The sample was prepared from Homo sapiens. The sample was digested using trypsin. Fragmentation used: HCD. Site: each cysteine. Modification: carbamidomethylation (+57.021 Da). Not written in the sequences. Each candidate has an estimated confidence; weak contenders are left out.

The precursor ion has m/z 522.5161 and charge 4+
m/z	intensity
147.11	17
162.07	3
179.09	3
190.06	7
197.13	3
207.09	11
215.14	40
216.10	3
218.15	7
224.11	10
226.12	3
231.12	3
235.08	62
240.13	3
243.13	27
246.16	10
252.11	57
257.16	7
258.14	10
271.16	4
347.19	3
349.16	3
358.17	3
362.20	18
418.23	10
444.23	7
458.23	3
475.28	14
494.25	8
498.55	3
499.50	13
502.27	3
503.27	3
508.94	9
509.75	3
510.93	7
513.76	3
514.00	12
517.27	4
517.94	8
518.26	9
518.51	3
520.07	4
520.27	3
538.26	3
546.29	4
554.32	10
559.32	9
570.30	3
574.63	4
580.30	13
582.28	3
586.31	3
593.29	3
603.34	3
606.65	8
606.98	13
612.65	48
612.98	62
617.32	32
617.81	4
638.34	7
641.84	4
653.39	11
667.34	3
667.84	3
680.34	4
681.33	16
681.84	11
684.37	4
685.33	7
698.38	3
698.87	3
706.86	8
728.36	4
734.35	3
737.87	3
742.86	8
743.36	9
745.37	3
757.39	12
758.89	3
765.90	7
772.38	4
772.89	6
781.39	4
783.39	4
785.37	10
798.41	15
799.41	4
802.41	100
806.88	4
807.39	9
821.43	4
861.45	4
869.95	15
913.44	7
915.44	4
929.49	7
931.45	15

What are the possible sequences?
NHPPQTHVRNSSEQLSQK
Reliability: 99%

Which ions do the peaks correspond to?
y1: 147.11
internal SQ: 216.10
a2: 224.11
internal PQ: 226.12
b2-NH3: 235.08
b2: 252.11
y2-H2O: 257.16
y2-NH3: 258.14
b3: 349.16
y3: 362.20
internal SEQL: 458.23
y4: 475.28
parent-NH3 4+: 518.26
b14 3+: 538.26
y15 3+: 580.30
y5-NH3: 586.31
y5: 603.34
y16 3+: 612.65
y16 3+ 13C: 612.98
y11 2+: 638.34
y12 2+: 706.86
b13 2+: 742.86
b13 2+ 13C: 743.36
y13 2+: 757.39
b14 2+: 806.88
y14 2+: 821.43
y15 2+: 869.95

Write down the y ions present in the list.
y1, y3, y4, y5, y11, y12, y13, y14, y15 and y16.